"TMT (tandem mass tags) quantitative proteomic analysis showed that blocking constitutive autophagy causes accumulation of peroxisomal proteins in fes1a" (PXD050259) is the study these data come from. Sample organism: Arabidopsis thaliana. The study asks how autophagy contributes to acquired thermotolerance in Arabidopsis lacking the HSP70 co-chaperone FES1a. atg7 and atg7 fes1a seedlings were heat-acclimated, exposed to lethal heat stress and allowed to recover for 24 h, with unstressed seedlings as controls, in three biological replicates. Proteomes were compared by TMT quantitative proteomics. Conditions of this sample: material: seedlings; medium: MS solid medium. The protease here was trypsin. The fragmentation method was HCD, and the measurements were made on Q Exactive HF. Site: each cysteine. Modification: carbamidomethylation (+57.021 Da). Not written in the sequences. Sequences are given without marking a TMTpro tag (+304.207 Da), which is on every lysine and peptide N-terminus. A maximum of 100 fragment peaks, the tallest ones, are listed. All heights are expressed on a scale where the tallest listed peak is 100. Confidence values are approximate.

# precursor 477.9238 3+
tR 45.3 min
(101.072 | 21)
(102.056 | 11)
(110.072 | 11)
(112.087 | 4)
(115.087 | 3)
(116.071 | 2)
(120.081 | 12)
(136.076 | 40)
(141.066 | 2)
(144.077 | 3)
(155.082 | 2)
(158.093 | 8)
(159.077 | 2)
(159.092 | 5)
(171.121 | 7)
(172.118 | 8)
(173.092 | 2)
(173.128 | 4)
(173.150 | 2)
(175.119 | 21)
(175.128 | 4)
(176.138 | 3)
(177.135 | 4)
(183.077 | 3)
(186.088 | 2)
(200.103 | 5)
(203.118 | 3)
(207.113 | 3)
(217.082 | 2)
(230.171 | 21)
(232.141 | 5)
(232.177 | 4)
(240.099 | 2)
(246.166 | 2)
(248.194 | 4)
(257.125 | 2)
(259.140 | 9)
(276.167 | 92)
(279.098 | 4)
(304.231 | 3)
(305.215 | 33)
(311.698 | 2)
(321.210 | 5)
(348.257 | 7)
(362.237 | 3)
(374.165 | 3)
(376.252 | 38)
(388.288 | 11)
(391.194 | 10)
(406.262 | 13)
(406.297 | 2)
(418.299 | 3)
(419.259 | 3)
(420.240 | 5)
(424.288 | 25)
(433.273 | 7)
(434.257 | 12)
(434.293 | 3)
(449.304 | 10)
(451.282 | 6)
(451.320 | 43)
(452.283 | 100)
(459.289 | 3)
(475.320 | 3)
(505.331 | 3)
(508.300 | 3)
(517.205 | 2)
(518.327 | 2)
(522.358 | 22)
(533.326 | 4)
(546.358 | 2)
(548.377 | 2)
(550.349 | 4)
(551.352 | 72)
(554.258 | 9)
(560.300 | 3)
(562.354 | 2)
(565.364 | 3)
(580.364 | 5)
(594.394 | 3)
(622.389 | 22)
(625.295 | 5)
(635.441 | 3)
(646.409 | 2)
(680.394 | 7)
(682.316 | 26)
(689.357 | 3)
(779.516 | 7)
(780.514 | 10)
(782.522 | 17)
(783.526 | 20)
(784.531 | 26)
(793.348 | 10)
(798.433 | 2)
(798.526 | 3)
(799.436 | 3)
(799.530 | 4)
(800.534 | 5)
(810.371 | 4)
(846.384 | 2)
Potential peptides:
1) FVAQGAYDTR - 0.99
Calculated monoisotopic mass: 1430.7479 Da
Matched intensity: 53%
Measured neutral mass: 1430.750 Da
Order not shown by the fragments: none
Fragment annotation:
m/z 452.283: b1+
m/z 276.167: y2+
m/z 551.352: b2+
m/z 136.076: imm. Y
m/z 305.215: tag ion
m/z 682.316: y6+
m/z 424.288: a1+
m/z 622.389: b3+
m/z 101.072: imm. Q
m/z 175.119: y1+
m/z 120.081: imm. F
m/z 391.194: y3+
m/z 793.348: y7-NH3+
m/z 554.258: y4+
m/z 259.140: y2-NH3+
m/z 158.093: y1-NH3+
m/z 625.295: y5+
m/z 200.103: internal-AQ
m/z 279.098: internal-YD
m/z 810.371: y7+
m/z 112.087: imm. R-NH3
m/z 594.394: a3+
m/z 374.165: y3-NH3+
m/z 217.082: internal-DT
m/z 257.125: internal-AQG
m/z 186.088: internal-QG